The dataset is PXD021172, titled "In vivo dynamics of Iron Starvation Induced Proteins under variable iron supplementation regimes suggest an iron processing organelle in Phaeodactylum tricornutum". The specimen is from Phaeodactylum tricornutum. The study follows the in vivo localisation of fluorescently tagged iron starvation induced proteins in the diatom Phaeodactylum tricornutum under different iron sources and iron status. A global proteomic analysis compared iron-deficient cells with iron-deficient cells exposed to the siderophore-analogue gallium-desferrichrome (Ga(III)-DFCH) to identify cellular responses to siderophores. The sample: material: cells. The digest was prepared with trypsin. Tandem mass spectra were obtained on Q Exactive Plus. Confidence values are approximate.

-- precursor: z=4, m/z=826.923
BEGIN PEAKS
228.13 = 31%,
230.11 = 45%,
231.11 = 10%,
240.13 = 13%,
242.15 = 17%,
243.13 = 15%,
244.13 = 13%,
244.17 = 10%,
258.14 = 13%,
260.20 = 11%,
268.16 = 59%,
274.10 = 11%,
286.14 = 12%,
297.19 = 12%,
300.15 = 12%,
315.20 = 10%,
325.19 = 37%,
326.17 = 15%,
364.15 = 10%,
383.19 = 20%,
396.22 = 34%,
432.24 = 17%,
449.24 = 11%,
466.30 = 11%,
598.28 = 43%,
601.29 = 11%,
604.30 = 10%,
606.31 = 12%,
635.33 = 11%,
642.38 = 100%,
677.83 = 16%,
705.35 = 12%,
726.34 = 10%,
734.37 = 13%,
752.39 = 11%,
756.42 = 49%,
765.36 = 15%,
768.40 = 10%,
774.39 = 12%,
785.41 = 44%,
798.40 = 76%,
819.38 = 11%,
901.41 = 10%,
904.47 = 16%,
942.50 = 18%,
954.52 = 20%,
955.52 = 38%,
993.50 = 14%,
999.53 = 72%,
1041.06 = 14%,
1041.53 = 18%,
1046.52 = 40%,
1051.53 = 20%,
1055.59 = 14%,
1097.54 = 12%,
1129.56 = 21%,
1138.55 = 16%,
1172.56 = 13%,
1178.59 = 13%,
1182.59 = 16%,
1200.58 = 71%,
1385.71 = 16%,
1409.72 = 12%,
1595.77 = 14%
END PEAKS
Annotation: 260.20 [y2]; 432.24 [y3]; 642.38 [y5]; 756.42 [y6]; 942.50 [y7]; 999.53 [y8]; 1385.71 [y12]; 1129.56 [b10]; 1200.58 [b11]; 677.83 [b13^2+]; 734.37 [b14^2+]; 798.40 [b15^2+]; 1182.59 [b11-18]; 274.10 [a3]; 228.13 [int. GGL]; 240.13 [int. SVA-18]; 258.14 [int. SVA]; 268.16 [int. VAP]; 286.14 [int. GDL]; 300.15 [int. GEL]; 325.19 [int. NPL]; 383.19 [int. PLD[+57.0215]]; 396.22 [int. PGLQ]
Top candidate: DGELKRDESVAPGLQPGGLTGDLGWNPLD[+57.0215]IK 0.20; or DGEIKRDESVAPGLQPGGLTGDLGWNPLD[+57.0215]IK 0.20; or something else 0.60
The sequence fits with Ile and with Leu.
Neutral mass: 3303.663 Da